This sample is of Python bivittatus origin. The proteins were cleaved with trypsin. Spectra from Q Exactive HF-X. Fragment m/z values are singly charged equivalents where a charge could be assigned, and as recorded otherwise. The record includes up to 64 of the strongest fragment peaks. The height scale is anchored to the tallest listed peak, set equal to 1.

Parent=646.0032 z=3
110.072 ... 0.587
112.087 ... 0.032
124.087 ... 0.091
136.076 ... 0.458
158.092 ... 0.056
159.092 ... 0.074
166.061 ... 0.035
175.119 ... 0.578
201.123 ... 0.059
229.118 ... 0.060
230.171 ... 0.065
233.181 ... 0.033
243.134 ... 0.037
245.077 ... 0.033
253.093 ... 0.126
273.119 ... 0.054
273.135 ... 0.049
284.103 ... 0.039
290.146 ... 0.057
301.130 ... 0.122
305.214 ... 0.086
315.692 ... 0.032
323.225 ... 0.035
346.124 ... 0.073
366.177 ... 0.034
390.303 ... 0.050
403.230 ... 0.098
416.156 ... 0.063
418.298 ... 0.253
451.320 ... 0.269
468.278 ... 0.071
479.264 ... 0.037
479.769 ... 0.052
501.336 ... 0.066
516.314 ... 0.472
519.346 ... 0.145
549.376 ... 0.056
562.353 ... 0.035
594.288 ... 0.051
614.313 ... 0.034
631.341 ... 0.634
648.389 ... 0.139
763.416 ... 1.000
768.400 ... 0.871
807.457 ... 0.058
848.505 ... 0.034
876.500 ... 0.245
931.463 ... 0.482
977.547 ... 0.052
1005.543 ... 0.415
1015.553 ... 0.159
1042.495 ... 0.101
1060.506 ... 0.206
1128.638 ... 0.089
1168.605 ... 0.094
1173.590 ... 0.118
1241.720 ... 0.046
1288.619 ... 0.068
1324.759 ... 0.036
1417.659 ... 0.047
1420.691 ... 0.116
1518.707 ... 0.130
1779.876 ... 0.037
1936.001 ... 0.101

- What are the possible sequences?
  [+304.2071]-LTEDLEYHDLLDR, 99%

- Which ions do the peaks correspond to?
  [(110.072, "H immonium"), (112.087, "R-NH3 immonium"), (136.076, "Y immonium"), (158.092, "y1-NH3"), (175.119, "y1"), (201.123, "internal-DL-CO"), (229.118, "internal-DL"), (243.134, "internal-LE"), (245.077, "internal-ED"), (253.093, "internal-HD"), (273.119, "y2-NH3"), (273.135, "internal-YH-CO"), (290.146, "y2"), (301.130, "internal-YH"), (305.214, "whole tag"), (346.124, "internal-TED"), (366.177, "internal-HDL"), (390.303, "a1"), (403.230, "y3"), (416.156, "internal-YHD"), (418.298, "b1"), (479.264, "internal-HDLL"), (501.336, "b2-H2O"), (516.314, "y4"), (519.346, "b2"), (614.313, "y5-NH3"), (631.341, "y5"), (648.389, "b3"), (763.416, "b4"), (768.400, "y6"), (848.505, "a5"), (876.500, "b5"), (931.463, "y7"), (977.547, "a6"), (1005.543, "b6"), (1042.495, "y8-H2O"), (1060.506, "y8"), (1168.605, "b7"), (1173.590, "y9"), (1288.619, "y10"), (1417.659, "y11"), (1420.691, "b9"), (1518.707, "y12"), (1936.001, "prec")]

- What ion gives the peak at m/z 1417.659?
  The identity of the m/z 1417.659 peak is y11: the last 11 residues (EDLEYHDLLDR), charge 1+.

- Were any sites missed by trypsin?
  No missed sites.